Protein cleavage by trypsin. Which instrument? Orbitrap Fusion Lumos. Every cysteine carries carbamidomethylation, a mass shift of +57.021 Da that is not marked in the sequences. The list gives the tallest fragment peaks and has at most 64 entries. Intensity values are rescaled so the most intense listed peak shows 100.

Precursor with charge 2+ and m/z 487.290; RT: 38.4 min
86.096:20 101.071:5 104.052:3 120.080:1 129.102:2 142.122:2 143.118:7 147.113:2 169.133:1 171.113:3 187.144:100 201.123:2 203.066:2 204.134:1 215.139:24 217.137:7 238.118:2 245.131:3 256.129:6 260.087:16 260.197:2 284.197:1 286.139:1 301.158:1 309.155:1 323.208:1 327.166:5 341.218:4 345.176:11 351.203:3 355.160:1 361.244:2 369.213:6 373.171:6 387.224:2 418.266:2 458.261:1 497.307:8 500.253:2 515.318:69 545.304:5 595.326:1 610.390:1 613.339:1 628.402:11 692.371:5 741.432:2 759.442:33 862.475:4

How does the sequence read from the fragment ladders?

The precursor ion (m/z 487.290, charge 2+) has a neutral mass of 972.565 Da.

The y series goes from the C-terminus, and its starting value is water plus a proton (19.018):
y1 147.113: +128.095 = K
y2 260.197: +113.084 = L/I
y3 361.244: +101.047 = T
y4 418.266: +57.022 = G
y5 515.318: +97.052 = P
y6 628.402: +113.084 = L/I
y7 759.442: +131.040 = M
Step from the final y ion to the whole peptide (MH+): 214.13 = maybe L/I + T; order not shown

b series from the N-terminal end, starting value H+ (1.007):
b2 215.139: +214.132 = maybe L/I + T; order not shown
b 613.339: +398.200 = an open gap
Remainder from the last b ion to MH+ minus water: 342.22 = an open gap

Partial sequence: {214.132}MLPGTLK. I and L are not distinguished.

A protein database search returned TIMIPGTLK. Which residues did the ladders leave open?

- TI: calculated 214.132, observed 214.132
Its calculated mass is 972.568 Da, and the precursor gives 972.565.

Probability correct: 0.99
Fragment assignments: 147.113 is y1, 260.197 is y2, 361.244 is y3, 418.266 is y4, 515.318 is y5, 628.402 is y6, 759.442 is y7, 215.139 is b2, 613.339 is b6, 129.102 is y1-18, 201.123 is y4-17(2+), 497.307 is y5-18, 610.390 is y6-18, 741.432 is y7-18, 595.326 is b6-18, 187.144 is a2, 217.137 is internal IM-28, 238.118 is internal PGT-18, 245.131 is internal IM, 256.129 is internal PGT, 369.213 is internal IPGT, 86.096 is L/I immonium, 104.052 is M immonium